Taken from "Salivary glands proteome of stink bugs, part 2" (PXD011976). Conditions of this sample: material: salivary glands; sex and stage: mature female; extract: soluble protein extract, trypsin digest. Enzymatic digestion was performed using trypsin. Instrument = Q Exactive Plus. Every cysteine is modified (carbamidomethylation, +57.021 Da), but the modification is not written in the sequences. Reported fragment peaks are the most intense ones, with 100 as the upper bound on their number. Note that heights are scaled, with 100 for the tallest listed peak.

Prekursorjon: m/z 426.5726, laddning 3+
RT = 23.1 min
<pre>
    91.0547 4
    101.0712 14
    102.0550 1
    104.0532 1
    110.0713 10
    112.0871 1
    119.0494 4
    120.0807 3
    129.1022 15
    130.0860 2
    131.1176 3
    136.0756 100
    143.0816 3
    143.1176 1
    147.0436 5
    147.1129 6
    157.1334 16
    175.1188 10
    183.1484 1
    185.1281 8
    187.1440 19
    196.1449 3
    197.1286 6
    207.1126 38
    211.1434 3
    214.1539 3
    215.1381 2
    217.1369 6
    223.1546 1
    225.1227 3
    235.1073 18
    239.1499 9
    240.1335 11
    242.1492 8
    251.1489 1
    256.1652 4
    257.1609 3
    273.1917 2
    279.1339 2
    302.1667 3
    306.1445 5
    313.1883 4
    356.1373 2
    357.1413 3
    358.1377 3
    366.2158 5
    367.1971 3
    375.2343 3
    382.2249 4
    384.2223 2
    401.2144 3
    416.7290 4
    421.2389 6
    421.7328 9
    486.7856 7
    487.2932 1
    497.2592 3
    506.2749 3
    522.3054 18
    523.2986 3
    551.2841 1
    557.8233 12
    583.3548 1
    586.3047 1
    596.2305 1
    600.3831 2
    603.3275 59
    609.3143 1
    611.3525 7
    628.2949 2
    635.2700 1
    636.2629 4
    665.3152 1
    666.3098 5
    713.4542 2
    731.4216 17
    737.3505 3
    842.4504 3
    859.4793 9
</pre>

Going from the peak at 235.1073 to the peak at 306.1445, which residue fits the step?
Difference 71.0372, in line with alanine (A) (residue mass 71.0371).

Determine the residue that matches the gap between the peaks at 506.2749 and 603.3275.
Observed 97.0526, residue mass 97.0528, matched to proline (P).

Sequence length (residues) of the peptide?
11 residues.

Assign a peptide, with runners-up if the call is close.
* YAALQKPMSIR (prob. 0.99)

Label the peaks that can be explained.
101.0712: imm Q | 104.0532: imm M | 112.0871: imm R-NH3 | 136.0756: imm Y | 143.0816: int. AA | 157.1334: int. AL-CO | 175.1188: y1 | 185.1281: int. AL | 207.1126: a2 | 214.1539: int. LQ-CO | 235.1073: b2 | 242.1492: int. LQ | 256.1652: int. AAL | 257.1609: int. QK | 302.1667: y5++ | 306.1445: b3 | 313.1883: int. ALQ | 366.2158: y6++ | 375.2343: y3 | 384.2223: int. AALQ | 401.2144: b4-H2O | 421.2389: y7-H2O++ | 421.7328: y7-NH3++ | 486.7856: y8++ | 506.2749: y4 | 522.3054: y9++ | 557.8233: y10++ | 586.3047: y5-NH3 | 603.3275: y5 | 731.4216: y6 | 842.4504: y7-NH3 | 859.4793: y7

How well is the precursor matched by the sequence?
Calc. m/z 426.5727, error -0.2 ppm.